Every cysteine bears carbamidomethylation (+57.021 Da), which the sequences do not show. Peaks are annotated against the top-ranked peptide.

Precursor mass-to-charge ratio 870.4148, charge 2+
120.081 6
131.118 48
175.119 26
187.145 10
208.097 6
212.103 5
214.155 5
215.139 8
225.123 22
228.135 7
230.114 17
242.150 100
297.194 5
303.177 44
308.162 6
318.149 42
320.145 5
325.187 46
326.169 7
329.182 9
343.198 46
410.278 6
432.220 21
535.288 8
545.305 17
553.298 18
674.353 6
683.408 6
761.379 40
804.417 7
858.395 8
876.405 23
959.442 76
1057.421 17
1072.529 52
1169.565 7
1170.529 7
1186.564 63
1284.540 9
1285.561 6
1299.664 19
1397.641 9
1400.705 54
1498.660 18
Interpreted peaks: 175.119 (y1); 303.177 (y2); 432.220 (y3); 545.305 (y4); 674.353 (y5); 761.379 (y6); 876.405 (y7); 1057.421 (y8); 1284.540 (y10); 1397.641 (y11); 242.150 (b2); 343.198 (b3); 683.408 (b6); 858.395 (y7-18); 959.442 (y8-98); 1072.529 (y9-98); 1186.564 (y10-98); 1299.664 (y11-98); 1400.705 (y12-98); 225.123 (b2-17); 325.187 (b3-18); 326.169 (b3-17); 553.298 (b5-17); 214.155 (a2); 187.145 (internal TL-28); 212.103 (internal QT-18); 215.139 (internal TL); 228.135 (internal LN); 230.114 (internal QT); 329.182 (internal TLN)
Likeliest peptide: LQTLNLT[Phospho]DSELEQR 0.99
PTMs: phosphorylation on T7
Theoretical neutral mass: 1738.8139 Da
Mass error: +0.7 ppm
Backbone bonds with an ion: 11 of 13
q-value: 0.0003
Species: Caenorhabditis elegans
Residues the ladder does not order: L1-Q2, N5-L6

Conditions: The material is from Caenorhabditis elegans. Experimental condition: material: whole animals, neuronal proteins labelled by TurboID; genotype: pan-neuronal pkc-1(A160E) gain of function; pan-neuronal TurboID; time: young adult; extract: streptavidin-enriched proteins, phosphopeptides. The proteins had been digested by trypsin. Instrument = Q Exactive HF; fragmentation = HCD.